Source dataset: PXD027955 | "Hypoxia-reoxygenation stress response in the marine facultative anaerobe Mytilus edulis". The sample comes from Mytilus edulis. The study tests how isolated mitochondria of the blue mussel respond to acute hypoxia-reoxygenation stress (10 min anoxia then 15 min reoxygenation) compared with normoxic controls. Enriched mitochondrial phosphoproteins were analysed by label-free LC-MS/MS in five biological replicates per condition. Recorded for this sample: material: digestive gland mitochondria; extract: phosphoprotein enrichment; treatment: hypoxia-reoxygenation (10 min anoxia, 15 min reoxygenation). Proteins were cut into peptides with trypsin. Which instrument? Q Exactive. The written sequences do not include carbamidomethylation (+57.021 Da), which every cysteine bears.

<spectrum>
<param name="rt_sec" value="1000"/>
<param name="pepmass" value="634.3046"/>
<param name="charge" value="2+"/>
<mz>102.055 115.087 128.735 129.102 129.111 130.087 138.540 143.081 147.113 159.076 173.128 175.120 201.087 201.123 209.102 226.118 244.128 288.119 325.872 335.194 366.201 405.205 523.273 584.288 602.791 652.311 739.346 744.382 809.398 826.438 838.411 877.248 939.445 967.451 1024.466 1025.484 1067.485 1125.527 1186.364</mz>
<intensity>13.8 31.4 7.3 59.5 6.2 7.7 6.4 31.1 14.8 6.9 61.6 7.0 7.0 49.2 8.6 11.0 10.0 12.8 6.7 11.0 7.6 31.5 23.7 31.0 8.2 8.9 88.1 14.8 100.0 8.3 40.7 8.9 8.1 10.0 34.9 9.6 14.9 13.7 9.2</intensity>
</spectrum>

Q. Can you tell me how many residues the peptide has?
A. Its length is 13 residues.

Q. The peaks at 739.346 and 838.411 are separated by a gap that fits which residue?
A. Between the peaks lies a gap of 99.065, matching valine (V), for which the residue mass is 99.068.

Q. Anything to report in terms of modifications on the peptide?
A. No modifications to list.

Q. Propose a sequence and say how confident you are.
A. AATGEVSESTSTK
Certainty: confident, 99%

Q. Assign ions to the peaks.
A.
- 102.055: immonium E
- 115.087: a2
- 129.102: y1-18
- 130.087: y1-17
- 143.081: b2
- 147.113: y1
- 159.076: internal TG
- 226.118: b3-18
- 244.128: b3
- 288.119: internal TGE
- 335.194: y3
- 523.273: y5
- 652.311: y6
- 739.346: y7
- 838.411: y8
- 967.451: y9
- 1024.466: y10
- 1125.527: y11

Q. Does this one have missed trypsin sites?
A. Zero missed sites.

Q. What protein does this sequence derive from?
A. Beta-taxilin,Alpha-taxilin,Gamma-taxilin (MEDL_14072, A0A8S3QV05), residues 597 to 609 (not unique: other genes encoding it, 1).

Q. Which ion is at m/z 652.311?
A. The ion observed at m/z 652.311 is y6. It represents the last 6 residues (ESTSTK), charge 1+.

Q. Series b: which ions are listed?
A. b2 and b3.